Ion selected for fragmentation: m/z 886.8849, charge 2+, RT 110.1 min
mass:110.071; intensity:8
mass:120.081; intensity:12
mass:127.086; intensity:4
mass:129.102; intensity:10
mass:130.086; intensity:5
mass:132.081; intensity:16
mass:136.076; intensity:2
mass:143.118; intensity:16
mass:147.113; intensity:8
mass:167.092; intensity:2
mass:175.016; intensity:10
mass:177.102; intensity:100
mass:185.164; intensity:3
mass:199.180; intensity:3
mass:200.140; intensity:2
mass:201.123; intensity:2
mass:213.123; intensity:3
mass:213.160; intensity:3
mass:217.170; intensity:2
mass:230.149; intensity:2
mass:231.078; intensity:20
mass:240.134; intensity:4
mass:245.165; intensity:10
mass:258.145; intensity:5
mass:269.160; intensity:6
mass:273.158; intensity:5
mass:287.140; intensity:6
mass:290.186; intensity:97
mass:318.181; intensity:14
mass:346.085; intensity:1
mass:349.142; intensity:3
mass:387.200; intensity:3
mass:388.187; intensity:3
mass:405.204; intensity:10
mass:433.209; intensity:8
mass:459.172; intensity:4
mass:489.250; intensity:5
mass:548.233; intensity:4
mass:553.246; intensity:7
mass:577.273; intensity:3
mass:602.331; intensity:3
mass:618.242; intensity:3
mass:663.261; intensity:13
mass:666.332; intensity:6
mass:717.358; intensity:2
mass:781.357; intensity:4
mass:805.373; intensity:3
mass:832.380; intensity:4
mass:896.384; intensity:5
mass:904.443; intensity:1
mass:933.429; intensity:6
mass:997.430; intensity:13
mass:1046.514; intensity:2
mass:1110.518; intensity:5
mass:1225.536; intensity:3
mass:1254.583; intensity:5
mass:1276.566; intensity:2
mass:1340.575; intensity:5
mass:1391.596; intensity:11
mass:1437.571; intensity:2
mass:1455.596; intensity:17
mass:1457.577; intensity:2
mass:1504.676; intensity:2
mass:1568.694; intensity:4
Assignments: 177.102 = a1; 290.186 = a2; 1455.596 = y12; 318.181 = b2; 663.261 = b5; 997.430 = y8; 120.081 = immonium F; 1391.596 = y12-64; 129.102 = y1-18; 433.209 = b3; 147.113 = y1; 553.246 = y4; 666.332 = y5; 933.429 = y8-64; 1110.518 = y9; 1340.575 = y11; 896.384 = y7; 489.250 = y4-64; 130.086 = y1-17; 1568.694 = y13; 781.357 = y6; 832.380 = y7-64; 548.233 = b4; 459.172 = int LDDD; 1225.536 = y10; 602.331 = y5-64; 717.358 = y6-64; 1437.571 = y12-18; 1276.566 = y11-64; 1046.514 = y9-64; 1504.676 = y13-64; 346.085 = int DDD
Sequence: (+57.02)-FLDDDLTDDIM(+15.99)C(+57.02)VK (confidence 85%)
Molecular formula: C74H117N17O29S2; Organism: Bos taurus; Neutral mass: 1771.755 Da

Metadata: In terms of species, the sample is from Homo sapiens. Sample conditions: material: skin stratum corneum (tape strip); clinical group: normal skin. For digestion, trypsin was used. MS/MS on Q Exactive, fragmentation by HCD.